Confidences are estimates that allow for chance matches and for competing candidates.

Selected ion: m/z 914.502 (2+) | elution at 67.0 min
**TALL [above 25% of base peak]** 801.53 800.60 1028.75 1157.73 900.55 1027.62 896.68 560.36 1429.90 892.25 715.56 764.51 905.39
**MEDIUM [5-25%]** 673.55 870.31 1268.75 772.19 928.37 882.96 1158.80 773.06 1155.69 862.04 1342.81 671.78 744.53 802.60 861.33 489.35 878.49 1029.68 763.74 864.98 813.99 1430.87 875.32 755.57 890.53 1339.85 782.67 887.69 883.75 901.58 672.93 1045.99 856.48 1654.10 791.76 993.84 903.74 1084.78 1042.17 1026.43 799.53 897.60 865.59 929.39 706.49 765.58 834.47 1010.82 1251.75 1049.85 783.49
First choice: VEGISK[+57.0215]EQVGALASNIR [0.85]; else another sequence or form [0.15]
PTMs: carbamidomethylation on K6 | Formula: C77H134N24O27 | Theoretical neutral mass: 1826.9850 Da | Intensity explained: 63% | Bond coverage: 13 of 16 | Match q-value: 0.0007 | Protein: Large ribosomal subunit protein uL6 (rplF, A6QJ77) | Protein positions: 133-149 | Protein's organism: Staphylococcus aureus | Neutral mass: 1826.989 Da | Residues the ladder does not order: E2-G3, S14-I16
Annotated peaks:
m/z 489.35: y4
m/z 560.36: y5
m/z 673.55: y6
m/z 706.49: y13-H2O++
m/z 715.56: y13++
m/z 744.53: y7
m/z 772.19: y14++
m/z 800.60: y15++ or b7
m/z 801.53: y8
m/z 802.60: y8 isotope
m/z 864.98: y16++
m/z 900.55: y9
m/z 901.58: y9 isotope
m/z 905.39: prec-H2O++
m/z 1027.62: b9
m/z 1028.75: y10
m/z 1029.68: y10 isotope
m/z 1084.78: b10
m/z 1155.69: b11
m/z 1157.73: y11
m/z 1158.80: y11 isotope
m/z 1251.75: b12-NH3
m/z 1268.75: b12
m/z 1339.85: b13
m/z 1342.81: y12
m/z 1429.90: y13
m/z 1430.87: y13 isotope
m/z 1654.10: b16

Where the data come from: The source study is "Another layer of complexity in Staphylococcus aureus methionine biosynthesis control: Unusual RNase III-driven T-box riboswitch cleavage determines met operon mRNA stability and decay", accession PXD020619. This one is from Staphylococcus aureus subsp. aureus str. Newman. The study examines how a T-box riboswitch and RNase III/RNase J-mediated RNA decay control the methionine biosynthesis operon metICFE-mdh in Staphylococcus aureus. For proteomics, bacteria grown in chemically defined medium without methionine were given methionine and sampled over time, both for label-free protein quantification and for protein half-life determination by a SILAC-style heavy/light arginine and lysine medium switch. Conditions of this sample: strain: Newman; material: cells; medium: chemically defined medium without methionine; treatment: methionine addition after methionine deprivation; dose: 10 mM methionine; time: 60 min after methionine addition; method: Orbitrap Elite, label-free. The protease used was trypsin. Spectra were acquired by CID fragmentation. The fragment scans are low resolution (about ±0.5 m/z).